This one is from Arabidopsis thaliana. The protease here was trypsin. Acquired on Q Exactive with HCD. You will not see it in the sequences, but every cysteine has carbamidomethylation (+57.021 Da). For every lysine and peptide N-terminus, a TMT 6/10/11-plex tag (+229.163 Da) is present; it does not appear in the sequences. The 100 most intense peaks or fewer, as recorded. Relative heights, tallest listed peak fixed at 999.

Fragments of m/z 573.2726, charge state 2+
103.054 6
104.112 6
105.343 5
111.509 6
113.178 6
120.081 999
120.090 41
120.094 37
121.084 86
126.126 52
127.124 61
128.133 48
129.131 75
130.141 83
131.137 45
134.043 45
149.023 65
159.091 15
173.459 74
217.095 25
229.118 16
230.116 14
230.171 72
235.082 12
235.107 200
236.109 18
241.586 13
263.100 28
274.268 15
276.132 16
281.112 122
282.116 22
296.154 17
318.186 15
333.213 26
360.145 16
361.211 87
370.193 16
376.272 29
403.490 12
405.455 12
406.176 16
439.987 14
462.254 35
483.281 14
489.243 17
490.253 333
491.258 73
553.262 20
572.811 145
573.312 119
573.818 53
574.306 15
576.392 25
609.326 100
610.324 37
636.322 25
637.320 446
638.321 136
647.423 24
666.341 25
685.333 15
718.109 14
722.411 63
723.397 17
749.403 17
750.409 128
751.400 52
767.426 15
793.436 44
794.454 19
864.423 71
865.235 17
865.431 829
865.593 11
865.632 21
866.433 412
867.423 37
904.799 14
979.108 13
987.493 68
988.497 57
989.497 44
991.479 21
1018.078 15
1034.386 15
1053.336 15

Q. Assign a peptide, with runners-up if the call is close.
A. MEFLDFD - secure

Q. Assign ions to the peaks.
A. 134.043 [y1]; 281.112 [y2]; 361.211 [b1]; 490.253 [b2]; 637.320 [b3]; 750.409 [b4]; 865.431 [b5]; 263.100 [y2-H2O]; 333.213 [a1]; 462.254 [a2]; 609.326 [a3]; 722.411 [a4]; 229.118 [internal-LD]; 120.081 [imm(F)]; 230.171 [cleaved tag]; 126.126 [reporter]; 127.124 [reporter]; 128.133 [reporter]; 129.131 [reporter]; 130.141 [reporter]; 131.137 [reporter]; 121.084 [imm(F) isotope]; 282.116 [y2 isotope]; 491.258 [b2 isotope]; 610.324 [a3 isotope]; 638.321 [b3 isotope]; 866.433 [b5 isotope]

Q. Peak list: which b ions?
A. b1, b2, b3, b4 and b5.

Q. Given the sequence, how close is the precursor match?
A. We calculate m/z 573.2730, so the error is -0.6 ppm.

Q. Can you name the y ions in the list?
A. y1 and y2.

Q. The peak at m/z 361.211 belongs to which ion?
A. The signal at m/z 361.211 corresponds to b1, namely the first residue (M), charge 1+.